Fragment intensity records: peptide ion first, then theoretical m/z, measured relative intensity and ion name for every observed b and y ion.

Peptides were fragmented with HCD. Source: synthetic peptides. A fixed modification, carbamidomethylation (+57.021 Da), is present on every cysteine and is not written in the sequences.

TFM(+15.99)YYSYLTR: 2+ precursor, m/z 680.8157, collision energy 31
175.119 10 y1
249.123 19 b2
276.167 7 y2
389.251 7 y3
396.159 22 b3
552.314 14 y4
556.758 6 y8++
559.222 3 b4
630.292 3 y9++
639.346 55 y5
802.409 71 y6
965.473 100 y7
1112.508 38 y8

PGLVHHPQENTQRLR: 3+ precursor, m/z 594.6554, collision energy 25
155.081 11 b2
175.119 5 y1
268.166 28 b3
367.234 18 b4
394.230 10 y6++
504.293 19 b5
571.307 75 y9++
639.837 75 y10++
641.352 18 b6
708.366 100 y11++
757.900 30 y12++
814.442 8 y13++
842.953 17 y14++

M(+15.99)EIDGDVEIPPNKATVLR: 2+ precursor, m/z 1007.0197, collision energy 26
175.119 10 y1
390.169 10 b3
668.901 8 y12++
677.245 8 b6
754.925 18 y14++
776.313 8 b7
905.356 17 b8
995.600 100 y9
1018.440 16 b9
1108.684 12 y10
1237.726 14 y11
1336.795 7 y12
1451.822 7 y13
1623.870 11 y15

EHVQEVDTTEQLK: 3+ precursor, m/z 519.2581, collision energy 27
147.113 10 y1
267.109 15 b2
309.676 6 y5++
312.143 8 b5++
360.200 8 y6++
366.177 9 b3
388.255 6 y3
419.190 5 b7++
469.714 6 b8++
494.236 19 b4
517.298 21 y4
618.346 38 y5
623.278 100 b5
719.393 44 y6
722.347 14 b6
834.420 80 y7
837.374 13 b7

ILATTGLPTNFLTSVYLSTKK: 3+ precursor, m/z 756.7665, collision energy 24
147.113 1 y1
227.175 56 b2
275.208 1 y2
298.213 19 b3
370.221 1 y6++
376.255 1 y3
399.260 7 b4
463.287 3 y4
500.308 2 b5
513.795 1 y9++
557.329 5 b6
570.337 1 y10++
576.372 2 y5
643.871 1 y11++
670.413 4 b7
700.893 1 y12++
739.435 4 y6
799.943 70 y14++
838.503 1 y7
856.485 11 y15++
884.996 47 y16++
925.535 3 y8
935.520 40 y17++
982.557 1 b10
986.044 45 y18++
1021.562 100 y19++
1026.583 7 y9
1078.104 8 y20++
1129.625 1 b11
1139.667 3 y10
1286.735 1 y11
1400.778 1 y12
1501.826 1 y13
1598.879 8 y14

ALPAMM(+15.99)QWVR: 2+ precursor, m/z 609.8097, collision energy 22
175.119 2 y1
185.128 4 b2
274.187 1 y2
282.181 1 b3
353.218 1 b4
460.267 1 y3
484.259 1 b5
517.749 100 y8++
574.291 1 y9++
588.325 1 y4
735.361 1 y5
866.401 2 y6
937.438 1 y7
1034.491 9 y8
1044.500 1 b9